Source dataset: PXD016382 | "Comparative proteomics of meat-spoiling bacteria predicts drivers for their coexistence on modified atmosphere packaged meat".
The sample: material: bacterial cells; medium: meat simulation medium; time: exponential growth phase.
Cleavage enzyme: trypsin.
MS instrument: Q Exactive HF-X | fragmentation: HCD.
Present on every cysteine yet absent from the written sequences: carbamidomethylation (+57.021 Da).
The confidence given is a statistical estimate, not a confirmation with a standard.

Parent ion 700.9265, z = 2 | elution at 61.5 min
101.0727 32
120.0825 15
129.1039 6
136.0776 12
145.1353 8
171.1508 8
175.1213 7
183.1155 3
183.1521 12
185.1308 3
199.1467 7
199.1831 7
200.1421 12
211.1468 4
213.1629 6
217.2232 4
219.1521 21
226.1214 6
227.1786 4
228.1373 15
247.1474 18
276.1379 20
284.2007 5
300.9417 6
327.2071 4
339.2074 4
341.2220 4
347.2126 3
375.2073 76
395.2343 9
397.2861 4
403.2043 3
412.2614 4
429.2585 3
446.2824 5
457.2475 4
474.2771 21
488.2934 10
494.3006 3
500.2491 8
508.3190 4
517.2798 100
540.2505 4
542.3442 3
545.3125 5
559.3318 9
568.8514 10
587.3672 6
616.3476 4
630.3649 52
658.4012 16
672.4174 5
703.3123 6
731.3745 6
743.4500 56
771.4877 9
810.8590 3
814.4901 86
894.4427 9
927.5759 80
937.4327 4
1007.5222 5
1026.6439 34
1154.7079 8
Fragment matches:
175.1213: y1
517.2798: y5
630.3649: y6
743.4500: y7
814.4901: y8
927.5759: y9
1026.6439: y10
1154.7079: y11
247.1474: b2
375.2073: b3
474.2771: b4
587.3672: b5
658.4012: b6
771.4877: b7
500.2491: y5-NH3
568.8514: y11-H2O 2+
457.2475: b4-NH3
219.1521: a2
347.2126: a3
446.2824: a4
183.1521: IP-CO internal
185.1308: LA internal
199.1831: LI-CO internal
200.1421: QV-CO internal
211.1468: IP internal
213.1629: VL internal
227.1786: LI internal
228.1373: QV internal
276.1379: FQ internal
284.2007: VLA internal
341.2220: QVL internal
397.2861: VLAL internal
412.2614: QVLA internal
488.2934: FQVL internal
101.0727: imm(Q)
120.0825: imm(F)
ID: VFQVLALIPGTSR
Estimated confidence: 99%
Modifications: none
Chemical formula: C65H109N17O17
Theoretical neutral mass: 1399.8187 Da
Precursor error: +14.1 ppm
Matched intensity: 83%
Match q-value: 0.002
From protein: Undecaprenyl-diphosphatase (uppP, A0AAW8RAN6)
Position in protein: 158-170
Residues whose order the peaks leave open: V1-F2, P9-S12